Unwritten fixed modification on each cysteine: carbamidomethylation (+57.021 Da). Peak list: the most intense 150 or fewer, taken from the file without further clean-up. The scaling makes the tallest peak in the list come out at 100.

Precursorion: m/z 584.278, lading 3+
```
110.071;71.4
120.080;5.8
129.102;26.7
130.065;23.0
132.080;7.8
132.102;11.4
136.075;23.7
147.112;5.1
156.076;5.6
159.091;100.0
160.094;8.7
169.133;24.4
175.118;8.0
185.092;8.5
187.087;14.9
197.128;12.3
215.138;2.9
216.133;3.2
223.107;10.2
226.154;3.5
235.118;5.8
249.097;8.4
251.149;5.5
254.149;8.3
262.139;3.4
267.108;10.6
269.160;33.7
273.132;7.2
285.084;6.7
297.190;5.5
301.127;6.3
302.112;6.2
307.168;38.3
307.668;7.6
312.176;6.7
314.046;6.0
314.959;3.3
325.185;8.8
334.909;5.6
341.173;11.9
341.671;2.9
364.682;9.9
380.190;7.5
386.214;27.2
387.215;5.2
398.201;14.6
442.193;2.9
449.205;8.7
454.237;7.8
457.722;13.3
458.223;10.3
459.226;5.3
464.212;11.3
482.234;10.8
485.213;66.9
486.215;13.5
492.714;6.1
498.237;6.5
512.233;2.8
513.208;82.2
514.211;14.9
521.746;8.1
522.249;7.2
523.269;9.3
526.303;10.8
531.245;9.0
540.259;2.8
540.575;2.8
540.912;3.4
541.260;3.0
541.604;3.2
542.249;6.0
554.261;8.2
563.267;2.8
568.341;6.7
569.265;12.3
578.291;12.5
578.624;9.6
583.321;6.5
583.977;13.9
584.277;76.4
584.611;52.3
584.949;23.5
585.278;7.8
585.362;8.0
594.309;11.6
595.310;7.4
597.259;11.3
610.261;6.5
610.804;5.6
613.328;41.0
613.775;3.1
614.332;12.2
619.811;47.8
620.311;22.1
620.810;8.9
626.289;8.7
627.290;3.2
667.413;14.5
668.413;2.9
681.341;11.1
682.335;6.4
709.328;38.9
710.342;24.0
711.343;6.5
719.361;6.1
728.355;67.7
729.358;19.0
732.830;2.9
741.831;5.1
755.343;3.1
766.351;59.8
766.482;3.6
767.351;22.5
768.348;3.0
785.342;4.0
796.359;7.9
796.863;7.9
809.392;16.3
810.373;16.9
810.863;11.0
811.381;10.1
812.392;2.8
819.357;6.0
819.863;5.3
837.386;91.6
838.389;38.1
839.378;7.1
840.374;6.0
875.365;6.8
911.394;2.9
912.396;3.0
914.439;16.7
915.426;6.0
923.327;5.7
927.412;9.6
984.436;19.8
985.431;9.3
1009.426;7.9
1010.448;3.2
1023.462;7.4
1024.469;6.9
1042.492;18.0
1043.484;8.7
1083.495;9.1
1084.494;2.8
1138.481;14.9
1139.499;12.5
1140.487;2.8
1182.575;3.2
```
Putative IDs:
1. [-17.0265]-QTYHPVGAWDSKEHL: 99%
Chemical formula: C80H111N21O24; Theoretical neutral mass: 1749.8111 Da; Backbone bonds with an ion: 12 of 14; From protein: Lysozyme g-like protein 2 (LYG2, Q86SG7); Protein positions: 131-145; Organism: Homo sapiens; Precursor neutral mass: 1749.812 Da
Peak labels: imm W 159.091, b8 837.386, b4 513.208, parent³⁺ 584.277, imm H 110.071, y6 728.355, a4 485.213, b7 766.351, parent³⁺+i 584.611, y11²⁺ 619.811, y5 613.328, b6 709.328, y5²⁺ 307.168, b8+i 838.389, y2 269.160, int(PV-CO) 169.133, y6-H2O 710.342, imm Y 136.075, parent³⁺+2i 584.949, b7+i 767.351, y11²⁺+i 620.311, y6+i 729.358, y9 1042.492, b14²⁺ 810.373, y7 914.439, a8 809.392, b4+i 514.211, b10 1138.481, y3 398.201, a4+i 486.215, y7²⁺ 457.722, int(PV) 197.128, y5+i 614.332, y1 132.102, int(SKEH) 482.234, y4 526.303, int(EH) 267.108, y7²⁺+i 458.223, y6²⁺ 364.682, y11²⁺+2i 620.810, int(PVGA) 325.185, imm W+i 160.094, y7-NH3²⁺ 449.205, int(PVGAWD) 626.289, a2 185.092, int(EH-H2O) 249.097, int(PVG) 254.149, y9²⁺ 521.746, parent³⁺+3i 585.278, y5²⁺+i 307.668, y3-H2O 380.190, b9 1023.462, int(YH-CO) 273.132, y9²⁺+i 522.249, b9+i 1024.469, b5 610.261, y6-H2O+i 711.343, int(YH) 301.127, int(WD) 302.112, int(HP) 235.118, y11-H2O²⁺ 610.804, y2-H2O 251.149, y12³⁺ 459.226, b13²⁺ 741.831, int(PVGAWD)+i 627.290, int(SK) 216.133, b7+2i 768.348, b13-H2O²⁺ 732.830, b9²⁺ 512.233

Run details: Sample: Homo sapiens. Fragmented using HCD.